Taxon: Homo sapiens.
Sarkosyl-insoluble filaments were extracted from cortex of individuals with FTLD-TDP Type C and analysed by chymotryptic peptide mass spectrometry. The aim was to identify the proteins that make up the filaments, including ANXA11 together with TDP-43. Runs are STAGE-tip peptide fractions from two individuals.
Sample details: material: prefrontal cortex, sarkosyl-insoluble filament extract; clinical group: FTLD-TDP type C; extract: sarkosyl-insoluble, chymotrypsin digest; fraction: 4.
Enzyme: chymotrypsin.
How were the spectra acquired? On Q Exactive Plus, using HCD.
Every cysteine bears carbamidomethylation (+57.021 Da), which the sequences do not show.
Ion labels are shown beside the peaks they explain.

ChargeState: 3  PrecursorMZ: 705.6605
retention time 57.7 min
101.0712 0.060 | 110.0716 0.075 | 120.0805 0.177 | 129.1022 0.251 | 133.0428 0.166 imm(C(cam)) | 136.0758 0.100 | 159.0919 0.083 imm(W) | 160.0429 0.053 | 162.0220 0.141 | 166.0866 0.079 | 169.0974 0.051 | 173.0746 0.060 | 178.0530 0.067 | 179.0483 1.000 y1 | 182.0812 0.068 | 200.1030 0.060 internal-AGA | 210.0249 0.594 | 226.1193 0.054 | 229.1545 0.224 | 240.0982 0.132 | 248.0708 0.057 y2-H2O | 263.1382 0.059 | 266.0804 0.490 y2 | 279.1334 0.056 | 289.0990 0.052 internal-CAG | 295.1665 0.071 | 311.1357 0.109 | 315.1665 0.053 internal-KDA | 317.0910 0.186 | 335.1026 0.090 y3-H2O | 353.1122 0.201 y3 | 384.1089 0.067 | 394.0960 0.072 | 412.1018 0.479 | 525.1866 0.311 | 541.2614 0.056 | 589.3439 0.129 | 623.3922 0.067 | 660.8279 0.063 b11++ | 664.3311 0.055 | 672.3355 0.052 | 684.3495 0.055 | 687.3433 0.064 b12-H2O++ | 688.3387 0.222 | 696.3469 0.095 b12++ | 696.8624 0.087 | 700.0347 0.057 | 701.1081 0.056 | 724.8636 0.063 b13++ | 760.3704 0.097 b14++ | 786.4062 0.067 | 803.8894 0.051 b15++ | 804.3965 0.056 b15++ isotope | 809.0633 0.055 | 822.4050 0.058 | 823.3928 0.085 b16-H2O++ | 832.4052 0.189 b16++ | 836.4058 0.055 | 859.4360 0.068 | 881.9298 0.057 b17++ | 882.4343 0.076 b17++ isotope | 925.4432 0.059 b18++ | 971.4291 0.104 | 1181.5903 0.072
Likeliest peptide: WGTKIKDAM[+15.9949]ICAGASGVSSC
Estimated confidence: probable
Molecular formula: C87H143N25O30S3
Calculated monoisotopic mass: 2113.9595 Da
Precursor mass error: +0.1 ppm
Bonds covered: 9 of 19
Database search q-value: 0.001
Protein match: Chymotrypsinogen A (P00766)
Location: 172-191